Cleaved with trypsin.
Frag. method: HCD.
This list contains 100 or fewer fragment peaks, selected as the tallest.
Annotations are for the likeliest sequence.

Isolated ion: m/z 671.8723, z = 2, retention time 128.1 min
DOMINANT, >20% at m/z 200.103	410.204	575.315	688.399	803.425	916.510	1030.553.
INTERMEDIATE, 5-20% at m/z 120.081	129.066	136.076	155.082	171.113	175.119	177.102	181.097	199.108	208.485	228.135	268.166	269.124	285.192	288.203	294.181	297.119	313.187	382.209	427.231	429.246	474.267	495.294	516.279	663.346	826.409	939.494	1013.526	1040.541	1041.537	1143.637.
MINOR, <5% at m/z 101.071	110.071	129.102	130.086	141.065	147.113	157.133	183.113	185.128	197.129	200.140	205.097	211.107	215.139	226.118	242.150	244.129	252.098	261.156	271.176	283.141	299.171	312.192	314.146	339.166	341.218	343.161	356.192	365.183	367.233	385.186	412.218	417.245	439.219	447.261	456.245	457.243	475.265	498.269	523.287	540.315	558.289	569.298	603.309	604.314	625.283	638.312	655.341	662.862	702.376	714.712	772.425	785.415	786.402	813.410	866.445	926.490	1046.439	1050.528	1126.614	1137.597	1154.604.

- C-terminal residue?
  Arginine, written R.

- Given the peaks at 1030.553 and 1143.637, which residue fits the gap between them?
  A residue mass of 113.084, that of leucine or isoleucine (L/I), matches the observed gap of 113.084.

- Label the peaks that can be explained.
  {"y1": 175.119, "y2": 288.203, "y3": 417.245, "y4": 474.267, "y5": 575.315, "y6": 688.399, "y7": 803.425, "y8": 916.510, "y9": 1030.553, "y10": 1143.637, "b2": 129.066, "b3": 200.103, "b4": 313.187, "b5": 427.231, "b6": 540.315, "b7": 655.341, "b10": 926.490, "y2-NH3": 271.176, "y4-NH3": 457.243, "y5-NH3": 558.289, "y7-H2O": 785.415, "y7-NH3": 786.402, "y9-NH3": 1013.526, "y10-NH3": 1126.614, "b5-NH3": 410.204, "b6-NH3": 523.287, "b7-NH3": 638.312, "a2": 101.071, "a4": 285.192, "parent-H2O^2": 662.862, "internal-AL-CO": 157.133, "internal-AL": 185.128, "internal-IT-H2O": 197.129, "internal-LN-CO": 200.140, "internal-IT": 215.139, "internal-LN": 228.135, "internal-GAL": 242.150, "internal-ALN": 299.171, "internal-LNL": 341.218, "internal-NLD": 343.161, "internal-GALN": 356.192, "internal-LNLD": 456.245}

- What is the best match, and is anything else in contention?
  {"AGALNLDITGQ(deam)LR": "secure, 99%"}

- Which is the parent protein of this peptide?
  BPI fold-containing family B member 2 (BPIFB2, Q8N4F0), residues 274 to 286.